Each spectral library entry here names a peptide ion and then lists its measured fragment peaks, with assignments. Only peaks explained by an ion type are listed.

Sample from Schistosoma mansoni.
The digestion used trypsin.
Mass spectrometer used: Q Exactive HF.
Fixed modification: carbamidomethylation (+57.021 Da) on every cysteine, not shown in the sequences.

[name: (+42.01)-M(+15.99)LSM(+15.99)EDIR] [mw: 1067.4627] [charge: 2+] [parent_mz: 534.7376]
84.045 | 5 (immonium E-H2O)
86.097 | 65 (immonium L/I)
158.092 | 2 (y1-NH3)
162.058 | 10 (a1)
173.128 | 2 (int(LS-CO))
175.119 | 22 (y1)
190.053 | 100 (b1)
201.123 | 3 (int(LS))
235.074 | 4 (int(SM(+15.99)))
271.175 | 3 (y2-NH3)
288.202 | 80 (y2)
303.136 | 6 (b2)
403.229 | 7 (y3)
532.271 | 12 (y4)
615.307 | 28 (y5-CH4SO)
679.304 | 12 (y5)
702.340 | 62 (y6-CH4SO)
717.278 | 2 (b6-CH4SO)
748.326 | 2 (y6-H2O)
766.338 | 35 (y6)
815.423 | 97 (y7-CH4SO)
861.411 | 4 (y7-H2O)
879.418 | 39 (y7)
ID confidence: 99%